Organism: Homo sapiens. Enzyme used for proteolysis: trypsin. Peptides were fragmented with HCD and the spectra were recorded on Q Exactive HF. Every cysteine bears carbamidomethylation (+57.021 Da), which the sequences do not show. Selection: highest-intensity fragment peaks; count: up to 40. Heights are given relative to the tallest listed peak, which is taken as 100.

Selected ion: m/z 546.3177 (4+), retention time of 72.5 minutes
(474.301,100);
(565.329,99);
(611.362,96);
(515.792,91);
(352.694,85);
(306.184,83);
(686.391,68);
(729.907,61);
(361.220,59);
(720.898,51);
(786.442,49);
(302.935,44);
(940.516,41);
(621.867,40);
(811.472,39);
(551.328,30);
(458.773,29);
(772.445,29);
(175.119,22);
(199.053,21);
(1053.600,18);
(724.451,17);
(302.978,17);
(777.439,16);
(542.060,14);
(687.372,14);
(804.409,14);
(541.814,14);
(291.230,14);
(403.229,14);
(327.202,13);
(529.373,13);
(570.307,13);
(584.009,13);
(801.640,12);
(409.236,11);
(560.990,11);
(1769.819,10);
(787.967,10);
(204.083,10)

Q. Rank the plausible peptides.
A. RRIYDIVNVLESLHLVSR
Confidence: high, 99%

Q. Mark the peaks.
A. y1 175.119 | y5^2 306.184 | int(IVN) 327.202 | b5^2 352.694 | y3 361.220 | b6^2 409.236 | b7^2 458.773 | y4 474.301 | b8^2 515.792 | p-H2O^4 541.814 | p-NH3^4 542.060 | b9^2 565.329 | y5 611.362 | b10^2 621.867 | b11^2 686.391 | b12-H2O^2 720.898 | y6 724.451 | b12^2 729.907 | b13-H2O^2 777.439 | b13^2 786.442 | y7 811.472 | y8 940.516 | y9 1053.600

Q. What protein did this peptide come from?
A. Transcription factor E2F7 (E2F7, Q96AV8), residues 184 to 201.

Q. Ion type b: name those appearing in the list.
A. b5, b6, b7, b8, b9, b10, b11, b12 and b13.